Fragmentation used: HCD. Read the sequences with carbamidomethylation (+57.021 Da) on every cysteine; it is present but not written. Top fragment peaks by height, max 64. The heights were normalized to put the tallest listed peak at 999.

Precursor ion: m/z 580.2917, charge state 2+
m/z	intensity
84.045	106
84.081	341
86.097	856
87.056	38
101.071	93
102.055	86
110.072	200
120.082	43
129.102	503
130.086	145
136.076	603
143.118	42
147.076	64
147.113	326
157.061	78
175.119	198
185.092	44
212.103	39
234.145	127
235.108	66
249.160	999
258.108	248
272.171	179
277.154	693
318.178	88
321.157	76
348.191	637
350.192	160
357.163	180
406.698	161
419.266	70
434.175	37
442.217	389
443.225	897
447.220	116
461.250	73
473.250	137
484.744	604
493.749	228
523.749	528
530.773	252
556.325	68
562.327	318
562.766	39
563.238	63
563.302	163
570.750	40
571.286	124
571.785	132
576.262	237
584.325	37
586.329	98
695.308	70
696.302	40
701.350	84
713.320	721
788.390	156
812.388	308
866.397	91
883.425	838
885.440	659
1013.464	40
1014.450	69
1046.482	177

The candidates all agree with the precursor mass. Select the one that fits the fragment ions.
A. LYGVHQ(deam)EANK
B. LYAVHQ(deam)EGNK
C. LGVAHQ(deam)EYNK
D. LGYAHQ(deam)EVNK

Answer: B
Series b and y, matched ions: 7 for A, 16 for B, 4 for C and 4 for D.

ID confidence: almost certain, 99%
Annotation:
147.11 y1
318.18 y3
447.22 y4
576.26 y5
713.32 y6
357.16 y6^2
812.39 y7
406.70 y7^2
883.43 y8
442.22 y8^2
1046.48 y9
523.75 y9^2
277.15 b2
348.19 b3
584.33 b5
1013.46 b9
129.10 y1-H2O
130.09 y1-NH3
695.31 y6-H2O
866.40 y8-NH3
249.16 a2
556.33 a5
571.29 precursor-H2O^2
235.11 internal-YA
84.05 imm. E-H2O
84.08 imm. K-NH3
86.10 imm. L/I
87.06 imm. N
102.06 imm. E
110.07 imm. H
136.08 imm. Y
571.79 precursor-H2O^2+i